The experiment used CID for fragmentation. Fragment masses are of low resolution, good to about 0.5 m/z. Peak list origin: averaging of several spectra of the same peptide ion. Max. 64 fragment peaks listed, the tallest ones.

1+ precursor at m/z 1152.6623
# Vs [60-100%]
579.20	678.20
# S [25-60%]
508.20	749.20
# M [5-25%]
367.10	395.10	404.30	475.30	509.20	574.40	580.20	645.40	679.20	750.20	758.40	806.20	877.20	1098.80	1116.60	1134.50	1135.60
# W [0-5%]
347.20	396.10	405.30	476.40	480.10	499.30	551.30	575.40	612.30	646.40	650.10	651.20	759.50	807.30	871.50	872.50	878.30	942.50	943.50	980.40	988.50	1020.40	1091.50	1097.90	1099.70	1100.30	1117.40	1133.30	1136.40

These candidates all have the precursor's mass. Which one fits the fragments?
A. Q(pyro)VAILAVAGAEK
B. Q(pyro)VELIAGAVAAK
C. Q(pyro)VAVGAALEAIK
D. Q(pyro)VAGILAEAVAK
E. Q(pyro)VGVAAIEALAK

A
Matched fragment ions of the b and y series: 15 for A, 1 for B, 4 for C, 2 for D and 3 for E.

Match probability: 99%
Explained peaks:
- 404.30: y4
- 475.30: y5
- 574.40: y6
- 645.40: y7
- 758.40: y8
- 871.50: y9
- 942.50: y10
- 395.10: b4
- 508.20: b5
- 579.20: b6
- 678.20: b7
- 749.20: b8
- 806.20: b9
- 1134.50: parent-H2O
- 396.10: b4 iso1
- 405.30: y4 iso1
- 476.40: y5 iso1
- 509.20: b5 iso1
- 575.40: y6 iso1
- 580.20: b6 iso1
- 646.40: y7 iso1
- 679.20: b7 iso1
- 750.20: b8 iso1
- 759.50: y8 iso1
- 807.30: b9 iso1
- 872.50: y9 iso1
- 943.50: y10 iso1